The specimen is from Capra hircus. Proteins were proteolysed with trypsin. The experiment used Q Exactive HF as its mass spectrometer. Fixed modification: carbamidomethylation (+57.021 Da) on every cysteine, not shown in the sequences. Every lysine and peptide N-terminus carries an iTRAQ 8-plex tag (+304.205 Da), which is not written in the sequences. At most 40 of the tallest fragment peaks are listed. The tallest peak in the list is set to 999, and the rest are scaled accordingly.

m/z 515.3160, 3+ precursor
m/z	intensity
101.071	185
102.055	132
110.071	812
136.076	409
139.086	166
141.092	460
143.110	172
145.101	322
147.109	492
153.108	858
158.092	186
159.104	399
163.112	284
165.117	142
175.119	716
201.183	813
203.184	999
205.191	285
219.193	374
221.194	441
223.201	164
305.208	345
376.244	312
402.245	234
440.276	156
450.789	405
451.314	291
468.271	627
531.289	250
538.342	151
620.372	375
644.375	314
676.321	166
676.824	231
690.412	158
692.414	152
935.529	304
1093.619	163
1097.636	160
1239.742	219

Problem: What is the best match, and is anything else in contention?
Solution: {"YKIENIR": "99%"}

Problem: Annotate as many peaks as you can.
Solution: 102.055 imm E | 136.076 imm Y | 158.092 y1-17 | 175.119 y1 | 402.245 y3 | 440.276 a1 | 450.789 b2^2+ | 468.271 b1 | 531.289 y4 | 620.372 b5-17^2+ | 644.375 y5 | 1239.742 b5-17